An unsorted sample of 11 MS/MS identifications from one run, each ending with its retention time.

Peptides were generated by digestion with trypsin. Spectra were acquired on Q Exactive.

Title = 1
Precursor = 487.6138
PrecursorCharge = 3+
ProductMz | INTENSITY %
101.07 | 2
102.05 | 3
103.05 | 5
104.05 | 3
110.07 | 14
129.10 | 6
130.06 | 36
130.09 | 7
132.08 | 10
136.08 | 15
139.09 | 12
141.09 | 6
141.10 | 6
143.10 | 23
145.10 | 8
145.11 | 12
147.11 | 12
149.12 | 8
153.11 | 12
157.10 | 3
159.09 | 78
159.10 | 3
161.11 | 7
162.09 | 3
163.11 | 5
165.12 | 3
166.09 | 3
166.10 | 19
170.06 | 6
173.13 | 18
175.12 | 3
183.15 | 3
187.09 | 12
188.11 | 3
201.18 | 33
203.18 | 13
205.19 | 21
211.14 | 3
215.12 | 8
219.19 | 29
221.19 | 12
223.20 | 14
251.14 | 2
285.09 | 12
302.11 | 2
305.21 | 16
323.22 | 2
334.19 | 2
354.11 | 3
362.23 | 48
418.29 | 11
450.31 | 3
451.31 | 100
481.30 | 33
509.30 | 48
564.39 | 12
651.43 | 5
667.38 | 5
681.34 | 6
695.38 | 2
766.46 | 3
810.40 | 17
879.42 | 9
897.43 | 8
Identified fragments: 451.31 = y1, 564.39 = y2, 651.43 = y3, 766.46 = y4, 362.23 = b1, 509.30 = b2, 695.38 = b3, 810.40 = b4, 897.43 = b5, 879.42 = b5-H2O, 481.30 = a2, 667.38 = a3, 159.09 = Imm-W, 305.21 = tag ion
Likeliest peptide: (itraq8)-GFWDSIK(itraq8)
Estimated probability: 99%
Retention time: 40.6 min

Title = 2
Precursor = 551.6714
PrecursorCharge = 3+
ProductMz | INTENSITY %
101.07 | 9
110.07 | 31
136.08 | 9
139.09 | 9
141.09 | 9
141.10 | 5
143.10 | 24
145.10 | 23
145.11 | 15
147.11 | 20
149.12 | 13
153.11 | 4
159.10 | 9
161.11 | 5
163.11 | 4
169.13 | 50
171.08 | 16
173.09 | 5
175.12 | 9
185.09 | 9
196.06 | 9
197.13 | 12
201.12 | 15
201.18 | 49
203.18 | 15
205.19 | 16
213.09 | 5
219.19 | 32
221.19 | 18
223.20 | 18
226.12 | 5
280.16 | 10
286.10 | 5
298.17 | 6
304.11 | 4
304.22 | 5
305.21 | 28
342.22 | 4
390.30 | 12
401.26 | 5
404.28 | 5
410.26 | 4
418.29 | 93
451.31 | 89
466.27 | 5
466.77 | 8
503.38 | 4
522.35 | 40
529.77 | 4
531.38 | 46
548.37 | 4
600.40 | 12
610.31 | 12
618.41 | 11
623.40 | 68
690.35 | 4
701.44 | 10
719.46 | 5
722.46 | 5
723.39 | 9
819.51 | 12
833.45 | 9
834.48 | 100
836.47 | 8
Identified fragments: 451.31 = y1, 522.35 = y2, 623.40 = y3, 722.46 = y4, 819.51 = y5, 410.26 = y5++, 418.29 = b1, 531.38 = b2, 618.41 = b3, 719.46 = b4, 834.48 = b5, 401.26 = y5-H2O++, 600.40 = b3-H2O, 701.44 = b4-H2O, 390.30 = a1, 503.38 = a2, 169.13 = int. PV-CO, 173.09 = int. TA, 185.09 = int. DP-CO, 197.13 = int. PV, 201.12 = int. LS, 213.09 = int. DP, 280.16 = int. PVT-H2O, 298.17 = int. PVT, 305.21 = tag ion
Likeliest peptide: (itraq8)-LLSTDPVTAK(itraq8)
Estimated probability: 99%
Retention time: 31.0 min

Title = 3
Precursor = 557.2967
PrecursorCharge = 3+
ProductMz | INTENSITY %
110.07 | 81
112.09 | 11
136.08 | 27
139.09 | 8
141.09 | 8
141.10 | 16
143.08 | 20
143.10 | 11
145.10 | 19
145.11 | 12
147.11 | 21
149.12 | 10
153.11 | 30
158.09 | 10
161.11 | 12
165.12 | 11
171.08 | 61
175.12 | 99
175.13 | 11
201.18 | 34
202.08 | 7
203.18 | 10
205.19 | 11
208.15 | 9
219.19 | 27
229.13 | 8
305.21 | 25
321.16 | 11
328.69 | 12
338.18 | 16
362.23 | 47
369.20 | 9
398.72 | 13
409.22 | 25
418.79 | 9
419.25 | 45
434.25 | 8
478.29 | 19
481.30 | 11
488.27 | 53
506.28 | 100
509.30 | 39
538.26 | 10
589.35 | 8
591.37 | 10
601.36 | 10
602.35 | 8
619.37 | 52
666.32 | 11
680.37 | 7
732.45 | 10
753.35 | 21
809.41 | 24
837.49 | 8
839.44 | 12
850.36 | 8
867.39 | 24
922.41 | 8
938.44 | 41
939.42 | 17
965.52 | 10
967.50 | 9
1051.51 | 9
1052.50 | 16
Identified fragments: 175.12 = y1, 938.44 = y7, 1051.51 = y8, 362.23 = b1, 419.25 = b2, 506.28 = b3, 619.37 = b4, 732.45 = b5, 158.09 = y1-NH3, 488.27 = b3-H2O, 601.36 = b4-H2O, 478.29 = a3, 591.37 = a4, 112.09 = Imm-R-NH3, 305.21 = tag ion
Likeliest peptide: (itraq8)-GGSLIEAFETWR
Estimated probability: 95%
Retention time: 17.3 min

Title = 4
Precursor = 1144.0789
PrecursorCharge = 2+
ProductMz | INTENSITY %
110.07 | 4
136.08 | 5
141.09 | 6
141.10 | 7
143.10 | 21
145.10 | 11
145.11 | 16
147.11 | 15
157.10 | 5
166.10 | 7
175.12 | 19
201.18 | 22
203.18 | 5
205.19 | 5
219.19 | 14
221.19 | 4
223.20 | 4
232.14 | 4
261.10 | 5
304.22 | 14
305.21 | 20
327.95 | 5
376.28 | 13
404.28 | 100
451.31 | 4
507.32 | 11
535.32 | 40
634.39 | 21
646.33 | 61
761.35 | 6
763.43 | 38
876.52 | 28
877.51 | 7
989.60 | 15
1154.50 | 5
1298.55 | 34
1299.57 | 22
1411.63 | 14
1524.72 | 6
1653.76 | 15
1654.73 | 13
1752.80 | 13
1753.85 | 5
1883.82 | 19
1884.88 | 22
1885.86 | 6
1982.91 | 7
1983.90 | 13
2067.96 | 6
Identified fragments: 175.12 = y1, 646.33 = y6, 761.35 = y7, 1154.50 = y10, 1298.55 = y12, 1411.63 = y13, 1524.72 = y14, 1653.76 = y15, 1752.80 = y16, 404.28 = b1, 535.32 = b2, 634.39 = b3, 763.43 = b4, 876.52 = b5, 989.60 = b6, 376.28 = a1, 507.32 = a2, 136.08 = Imm-Y, 305.21 = tag ion
Likeliest peptide: (itraq8)-VMVELLGSYTEDNASQAR
Estimated probability: 99%
Retention time: 56.2 min

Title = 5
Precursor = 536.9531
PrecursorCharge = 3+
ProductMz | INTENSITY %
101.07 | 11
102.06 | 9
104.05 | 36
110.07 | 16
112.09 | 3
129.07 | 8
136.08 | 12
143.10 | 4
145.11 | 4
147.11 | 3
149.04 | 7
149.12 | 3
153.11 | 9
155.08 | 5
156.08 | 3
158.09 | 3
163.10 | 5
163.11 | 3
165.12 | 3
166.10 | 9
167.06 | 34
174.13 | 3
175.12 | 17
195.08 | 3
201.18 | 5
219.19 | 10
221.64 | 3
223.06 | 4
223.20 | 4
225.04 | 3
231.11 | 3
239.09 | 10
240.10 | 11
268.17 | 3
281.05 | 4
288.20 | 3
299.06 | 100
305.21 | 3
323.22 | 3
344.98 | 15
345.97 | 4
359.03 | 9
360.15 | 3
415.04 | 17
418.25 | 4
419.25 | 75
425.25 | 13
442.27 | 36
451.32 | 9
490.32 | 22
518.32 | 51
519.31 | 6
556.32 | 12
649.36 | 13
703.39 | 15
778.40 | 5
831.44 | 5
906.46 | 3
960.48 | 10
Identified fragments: 175.12 = y1, 288.20 = y2, 442.27 = y4, 221.64 = y4++, 556.32 = y5, 703.39 = y6, 831.44 = y7, 960.48 = y8, 419.25 = b1, 518.32 = b2, 649.36 = b3, 778.40 = b4, 906.46 = b5, 158.09 = y1-NH3, 425.25 = y4-NH3, 490.32 = a2, 155.08 = int. PG, 268.17 = int. PGL, 360.15 = int. VME, 101.07 = Imm-Q, 102.06 = Imm-E, 104.05 = Imm-M, 112.09 = Imm-R-NH3
Likeliest peptide: (itraq8)-NVMEQFNPGLR
Estimated probability: 99%
Retention time: 37.2 min

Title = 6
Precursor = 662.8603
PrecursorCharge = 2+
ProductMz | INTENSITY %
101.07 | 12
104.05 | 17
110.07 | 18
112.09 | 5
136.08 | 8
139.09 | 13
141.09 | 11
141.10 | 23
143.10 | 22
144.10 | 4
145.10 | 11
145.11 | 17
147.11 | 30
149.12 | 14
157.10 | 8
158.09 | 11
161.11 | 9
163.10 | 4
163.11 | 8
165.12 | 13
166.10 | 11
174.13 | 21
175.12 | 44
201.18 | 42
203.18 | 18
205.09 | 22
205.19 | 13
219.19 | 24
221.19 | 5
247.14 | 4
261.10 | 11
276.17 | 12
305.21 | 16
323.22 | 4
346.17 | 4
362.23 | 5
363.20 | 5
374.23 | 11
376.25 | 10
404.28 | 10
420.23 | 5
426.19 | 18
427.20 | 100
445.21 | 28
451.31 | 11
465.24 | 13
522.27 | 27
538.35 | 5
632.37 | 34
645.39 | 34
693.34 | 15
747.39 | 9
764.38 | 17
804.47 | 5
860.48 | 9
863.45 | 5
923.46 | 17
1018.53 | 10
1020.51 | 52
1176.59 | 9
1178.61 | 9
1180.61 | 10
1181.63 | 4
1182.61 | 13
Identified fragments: 175.12 = y1, 276.17 = y2, 363.20 = y3, 632.37 = y6, 747.39 = y7, 860.48 = y8, 465.24 = b1, 693.34 = b3, 764.38 = b4, 863.45 = b5, 158.09 = y1-NH3, 346.17 = y3-NH3, 112.09 = Imm-R-NH3
Likeliest peptide: (itraq8)-C(cam)LDAVVSTR
Estimated probability: 99%
Retention time: 21.0 min

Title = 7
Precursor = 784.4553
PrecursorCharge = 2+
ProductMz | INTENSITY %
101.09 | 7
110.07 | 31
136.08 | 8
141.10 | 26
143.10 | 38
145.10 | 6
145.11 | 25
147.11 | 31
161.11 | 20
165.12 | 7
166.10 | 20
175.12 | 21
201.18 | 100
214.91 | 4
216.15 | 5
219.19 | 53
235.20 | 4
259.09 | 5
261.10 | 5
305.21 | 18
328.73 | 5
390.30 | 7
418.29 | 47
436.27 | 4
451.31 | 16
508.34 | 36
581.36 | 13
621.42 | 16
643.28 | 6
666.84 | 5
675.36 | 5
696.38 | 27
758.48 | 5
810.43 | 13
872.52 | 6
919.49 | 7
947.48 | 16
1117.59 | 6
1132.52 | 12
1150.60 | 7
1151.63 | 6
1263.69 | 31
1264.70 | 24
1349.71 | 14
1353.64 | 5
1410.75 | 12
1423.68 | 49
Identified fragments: 451.31 = y1, 508.34 = y2, 621.42 = y3, 758.48 = y4, 872.52 = y5, 1150.60 = y7, 418.29 = b1, 581.36 = b2, 696.38 = b3, 810.43 = b4, 947.48 = b5, 1117.59 = b7, 390.30 = a1, 919.49 = a5, 110.07 = Imm-H, 136.08 = Imm-Y, 305.21 = tag ion
Likeliest peptide: (itraq8)-LYDNHLGK(itraq8)
Estimated probability: 99%
Retention time: 14.9 min

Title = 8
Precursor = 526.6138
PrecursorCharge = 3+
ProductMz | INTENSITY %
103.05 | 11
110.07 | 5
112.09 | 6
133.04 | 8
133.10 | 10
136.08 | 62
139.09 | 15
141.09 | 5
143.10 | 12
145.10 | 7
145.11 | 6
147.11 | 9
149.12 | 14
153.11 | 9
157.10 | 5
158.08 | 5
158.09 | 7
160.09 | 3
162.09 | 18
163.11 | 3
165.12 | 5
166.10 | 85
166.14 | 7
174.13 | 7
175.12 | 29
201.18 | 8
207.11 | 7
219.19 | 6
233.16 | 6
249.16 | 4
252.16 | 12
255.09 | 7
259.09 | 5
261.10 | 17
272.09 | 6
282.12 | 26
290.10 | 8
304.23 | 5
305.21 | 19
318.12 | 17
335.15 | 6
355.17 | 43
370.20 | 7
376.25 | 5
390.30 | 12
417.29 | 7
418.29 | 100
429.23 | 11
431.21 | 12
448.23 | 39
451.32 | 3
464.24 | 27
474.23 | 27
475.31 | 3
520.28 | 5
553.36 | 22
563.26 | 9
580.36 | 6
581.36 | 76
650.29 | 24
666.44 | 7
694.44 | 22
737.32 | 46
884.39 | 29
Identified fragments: 175.12 = y1, 335.15 = y2, 448.23 = y3, 563.26 = y4, 650.29 = y5, 737.32 = y6, 884.39 = y7, 418.29 = b1, 581.36 = b2, 694.44 = b3, 158.09 = y1-NH3, 318.12 = y2-NH3, 431.21 = y3-NH3, 390.30 = a1, 553.36 = a2, 666.44 = a3, 272.09 = int. SSD-H2O, 290.10 = int. SSD, 112.09 = Imm-R-NH3, 133.04 = Imm-C(cam), 136.08 = Imm-Y
Likeliest peptide: (itraq8)-LYIFSSDLC(cam)R
Estimated probability: 99%
Retention time: 55.7 min

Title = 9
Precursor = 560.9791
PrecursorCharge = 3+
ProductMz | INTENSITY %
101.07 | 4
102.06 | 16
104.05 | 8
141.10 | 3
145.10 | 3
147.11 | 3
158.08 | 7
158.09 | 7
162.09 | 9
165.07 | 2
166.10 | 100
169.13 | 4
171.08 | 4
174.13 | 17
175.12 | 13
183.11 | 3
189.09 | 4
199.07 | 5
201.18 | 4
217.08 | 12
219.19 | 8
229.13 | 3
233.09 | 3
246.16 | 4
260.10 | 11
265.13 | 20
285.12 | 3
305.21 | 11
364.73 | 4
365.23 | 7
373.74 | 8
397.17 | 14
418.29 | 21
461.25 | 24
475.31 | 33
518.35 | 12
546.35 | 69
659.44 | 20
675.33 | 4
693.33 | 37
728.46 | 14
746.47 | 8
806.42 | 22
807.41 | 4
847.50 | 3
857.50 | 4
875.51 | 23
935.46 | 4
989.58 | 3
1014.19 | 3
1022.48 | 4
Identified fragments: 175.12 = y1, 246.16 = y2, 461.25 = y4, 693.33 = y6, 806.42 = y7, 935.46 = y8, 1022.48 = y9, 418.29 = b1, 475.31 = b2, 546.35 = b3, 659.44 = b4, 746.47 = b5, 875.51 = b6, 158.09 = y1-NH3, 229.13 = y2-NH3, 675.33 = y6-H2O, 728.46 = b5-H2O, 857.50 = b6-H2O, 518.35 = a3, 171.08 = int. TS-H2O, 189.09 = int. TS, 199.07 = int. SE-H2O, 217.08 = int. SE, 233.09 = int. MT, 101.07 = Imm-Q, 102.06 = Imm-E, 104.05 = Imm-M
Likeliest peptide: (itraq8)-LGAISELMTSQAR
Estimated probability: 99%
Retention time: 56.5 min

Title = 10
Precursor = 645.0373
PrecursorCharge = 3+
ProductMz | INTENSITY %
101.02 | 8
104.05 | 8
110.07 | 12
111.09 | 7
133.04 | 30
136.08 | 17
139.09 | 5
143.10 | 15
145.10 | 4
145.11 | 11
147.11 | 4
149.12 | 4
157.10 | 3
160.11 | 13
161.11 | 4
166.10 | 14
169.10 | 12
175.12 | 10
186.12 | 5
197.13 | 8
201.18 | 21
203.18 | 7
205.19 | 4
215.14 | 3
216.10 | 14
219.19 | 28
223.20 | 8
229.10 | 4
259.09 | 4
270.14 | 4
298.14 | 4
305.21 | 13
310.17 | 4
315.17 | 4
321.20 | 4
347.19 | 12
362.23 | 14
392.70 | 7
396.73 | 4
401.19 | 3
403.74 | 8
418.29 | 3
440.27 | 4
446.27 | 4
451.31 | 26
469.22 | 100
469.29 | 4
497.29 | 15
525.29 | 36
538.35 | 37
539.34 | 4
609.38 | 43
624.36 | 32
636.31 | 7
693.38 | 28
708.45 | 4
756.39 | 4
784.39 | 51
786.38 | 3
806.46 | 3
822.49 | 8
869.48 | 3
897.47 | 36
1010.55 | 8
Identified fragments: 451.31 = y1, 538.35 = y2, 609.38 = y3, 708.45 = y4, 822.49 = y5, 362.23 = b1, 525.29 = b2, 624.36 = b3, 784.39 = b4, 897.47 = b5, 1010.55 = b6, 756.39 = a4, 869.48 = a5, 133.04 = Imm-C(cam), 136.08 = Imm-Y, 305.21 = tag ion
Likeliest peptide: (itraq8)-GYVC(cam)IITNVASK(itraq8)
Estimated probability: 99%
Retention time: 46.4 min

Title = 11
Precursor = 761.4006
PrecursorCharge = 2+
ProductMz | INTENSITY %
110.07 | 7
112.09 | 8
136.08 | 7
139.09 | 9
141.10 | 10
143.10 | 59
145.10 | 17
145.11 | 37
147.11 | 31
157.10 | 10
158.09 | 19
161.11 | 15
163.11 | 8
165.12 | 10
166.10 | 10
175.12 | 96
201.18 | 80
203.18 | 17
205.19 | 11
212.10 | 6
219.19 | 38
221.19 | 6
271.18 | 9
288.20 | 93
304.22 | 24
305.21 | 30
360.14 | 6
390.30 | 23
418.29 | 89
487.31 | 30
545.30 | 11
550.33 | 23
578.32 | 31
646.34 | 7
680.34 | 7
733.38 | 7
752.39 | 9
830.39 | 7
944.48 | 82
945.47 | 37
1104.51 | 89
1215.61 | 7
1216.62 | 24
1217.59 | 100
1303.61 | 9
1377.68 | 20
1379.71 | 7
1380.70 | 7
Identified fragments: 175.12 = y1, 288.20 = y2, 545.30 = y5, 646.34 = y6, 733.38 = y7, 944.48 = y9, 1104.51 = y10, 418.29 = b1, 578.32 = b2, 158.09 = y1-NH3, 271.18 = y2-NH3, 830.39 = y8-NH3, 1217.59 = b9-NH3, 390.30 = a1, 550.33 = a2, 752.39 = precursor-H2O++, 212.10 = int. PN, 112.09 = Imm-R-NH3, 305.21 = tag ion
Likeliest peptide: (itraq8)-LC(cam)PNSTGAEIR
Estimated probability: 99%
Retention time: 13.6 min